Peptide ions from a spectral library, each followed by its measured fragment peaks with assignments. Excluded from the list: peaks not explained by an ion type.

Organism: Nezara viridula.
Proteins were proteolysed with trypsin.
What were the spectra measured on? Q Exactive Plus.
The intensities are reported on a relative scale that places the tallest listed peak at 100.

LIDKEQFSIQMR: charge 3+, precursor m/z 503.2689
120.081 55 imm F
173.128 6 internal-SI-28
175.119 17 y1
199.180 100 a2
201.123 5 internal-SI
207.113 23 internal-FS-28
227.175 18 b2
235.107 34 internal-FS
244.129 25 internal-DK
306.159 13 y2
355.160 10 internal-DKE-18
373.171 16 internal-DKE
417.189 6 y3-17
434.218 41 y3
486.257 5 internal-IDKE
501.232 6 internal-DKEQ
547.302 34 y4
575.286 4 y9-17(2+)
583.803 22 y9(2+)
632.310 10 y10-18(2+)
632.808 13 y10-17(2+)
634.334 59 y5
641.316 60 y10(2+)
688.852 4 y11-18(2+)
689.352 5 y11-18(2+) isotope
697.857 25 y11(2+)
727.399 9 b6
781.401 39 y6
909.459 35 y7
1020.490 6 y8-18
1021.483 8 y8-17
1038.503 41 y8
How sure: 99%

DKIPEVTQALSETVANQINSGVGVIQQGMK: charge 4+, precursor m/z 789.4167
217.081 4 internal-SE
226.118 8 b2-18
227.102 8 b2-17
230.113 4 internal-TQ
243.108 8 internal-NQ
244.129 16 b2
300.119 8 internal-SET-18
314.145 14 internal-ANQ
318.128 6 internal-SET
326.170 9 internal-PEV
335.174 12 y3
339.201 5 b3-18
352.691 4 y6(2+)
356.193 5 internal-NQI
357.213 25 b3
413.212 4 internal-VANQ
427.227 7 internal-ANQI
446.207 4 y4-17
463.233 12 y4
491.762 17 b9(2+)
548.307 5 b10(2+)
574.265 9 y5-17
583.311 9 b5
591.291 28 y5
626.312 8 internal-PEVTQA
682.376 16 b6
697.861 10 b13-18(2+)
704.375 56 y6
706.863 7 b13(2+)
747.394 4 b14-18(2+)
747.899 5 b14-18(2+) isotope
756.400 5 b14(2+)
783.426 7 b7
803.444 14 y7
843.436 6 y8-17
860.464 100 y8
903.962 4 b17-18(2+)
911.481 11 b8
912.966 7 b17(2+)
913.477 9 y18-18(2+)
959.532 11 y9
982.518 24 b9
1016.553 20 y10
1095.601 15 b10
1103.587 23 y11
1182.627 5 b11
1199.622 5 y12-18
1200.609 7 y12-17
1217.631 37 y12
1330.705 10 y13
1394.709 4 b13-18
1412.712 5 b13
How sure: 99%